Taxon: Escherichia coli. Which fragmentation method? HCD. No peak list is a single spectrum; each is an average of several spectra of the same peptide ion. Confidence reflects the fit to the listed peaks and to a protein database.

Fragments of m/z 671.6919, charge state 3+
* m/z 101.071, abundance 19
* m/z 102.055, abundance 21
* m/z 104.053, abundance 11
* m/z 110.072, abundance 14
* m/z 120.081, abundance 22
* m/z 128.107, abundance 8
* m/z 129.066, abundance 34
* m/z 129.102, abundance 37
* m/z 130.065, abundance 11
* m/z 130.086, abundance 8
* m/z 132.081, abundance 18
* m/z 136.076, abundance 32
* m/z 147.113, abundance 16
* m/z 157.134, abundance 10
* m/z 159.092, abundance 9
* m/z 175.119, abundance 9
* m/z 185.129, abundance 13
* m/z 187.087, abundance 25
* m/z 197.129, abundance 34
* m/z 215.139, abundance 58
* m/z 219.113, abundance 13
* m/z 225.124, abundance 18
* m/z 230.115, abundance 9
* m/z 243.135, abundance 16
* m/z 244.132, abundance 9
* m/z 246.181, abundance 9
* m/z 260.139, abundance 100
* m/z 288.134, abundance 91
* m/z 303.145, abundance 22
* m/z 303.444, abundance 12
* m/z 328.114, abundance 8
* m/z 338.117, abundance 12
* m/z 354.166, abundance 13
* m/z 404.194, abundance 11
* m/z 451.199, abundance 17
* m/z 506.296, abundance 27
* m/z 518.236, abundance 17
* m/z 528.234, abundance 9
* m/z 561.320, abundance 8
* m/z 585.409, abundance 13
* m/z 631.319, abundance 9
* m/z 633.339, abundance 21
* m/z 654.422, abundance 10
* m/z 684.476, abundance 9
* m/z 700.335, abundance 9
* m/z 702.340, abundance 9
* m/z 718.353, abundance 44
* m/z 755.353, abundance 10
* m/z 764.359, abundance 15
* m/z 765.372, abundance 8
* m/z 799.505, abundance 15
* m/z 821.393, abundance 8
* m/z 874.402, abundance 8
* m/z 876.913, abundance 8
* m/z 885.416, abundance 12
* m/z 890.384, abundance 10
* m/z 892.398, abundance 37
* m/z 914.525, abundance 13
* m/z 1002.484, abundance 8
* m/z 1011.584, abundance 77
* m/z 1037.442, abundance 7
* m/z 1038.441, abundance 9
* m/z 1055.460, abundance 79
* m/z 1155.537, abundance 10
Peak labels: 101.071 -> imm Q, 102.055 -> imm E, 159.092 -> b3(2+), 185.129 -> y2-H2O, 506.296 -> y9(2+), 561.320 -> y10-H2O(2+), 585.409 -> y5, 684.476 -> y6, 702.340 -> b6, 799.505 -> y7, 914.525 -> y8, 1002.484 -> b9, 1011.584 -> y9
Candidates:
  STKQQEATQPDDVIRIAL | good, 90%
Chemical formula: C85H145N25O31; Matched intensity: 19%; Bond coverage: 7 of 17; Source protein: Uncharacterized protein YncE (yncE, P76116); Location: 336-353; Organism: Escherichia coli